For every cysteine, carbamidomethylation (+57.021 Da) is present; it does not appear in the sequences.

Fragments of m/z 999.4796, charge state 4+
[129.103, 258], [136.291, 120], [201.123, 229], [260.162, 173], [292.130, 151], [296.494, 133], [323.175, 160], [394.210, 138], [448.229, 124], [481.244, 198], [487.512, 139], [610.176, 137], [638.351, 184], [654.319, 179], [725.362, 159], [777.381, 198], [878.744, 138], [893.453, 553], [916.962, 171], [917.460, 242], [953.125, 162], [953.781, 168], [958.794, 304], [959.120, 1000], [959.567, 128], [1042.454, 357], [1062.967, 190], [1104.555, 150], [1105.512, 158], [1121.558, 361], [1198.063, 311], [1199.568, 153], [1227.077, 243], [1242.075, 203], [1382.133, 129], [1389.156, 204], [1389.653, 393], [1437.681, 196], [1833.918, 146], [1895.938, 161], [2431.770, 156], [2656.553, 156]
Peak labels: 260.162 = y2 +QL, 638.351 = y5 +SKY, 916.962 = y15^2+, 1389.156 = y24^2+, 1437.681 = y25^2+ +P, 958.794 = y25^3+, 1121.558 = b12, 481.244 = b10-18^2+, 1104.555 = b12-17, 1382.133 = b27-17^2+, 201.123 = a2, 323.175 = int PPQ, 394.210 = int APPQ, 917.460 = y15^2+ isotope, 959.120 = y25^3+ isotope, 1389.653 = y24^2+ isotope
Proposed peptide: DLPAGKDNAPAAPPQASPFSDDPNSYRMGEFLSKYQL (low)
Neutral mass: 3993.889 Da

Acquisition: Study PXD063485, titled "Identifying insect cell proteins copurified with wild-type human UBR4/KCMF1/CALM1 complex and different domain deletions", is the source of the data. The biological material was derived from Trichoplusia ni. Sample details: strain: High Five cells; material: purified recombinant human UBR4/KCMF1/CALM1 complex with copurified insect proteins; extract: HisTrap affinity and size-exclusion purification. Protease for the digest: Asp-N. The mass spectrometer used was Orbitrap Exploris 480, with HCD as the fragmentation method.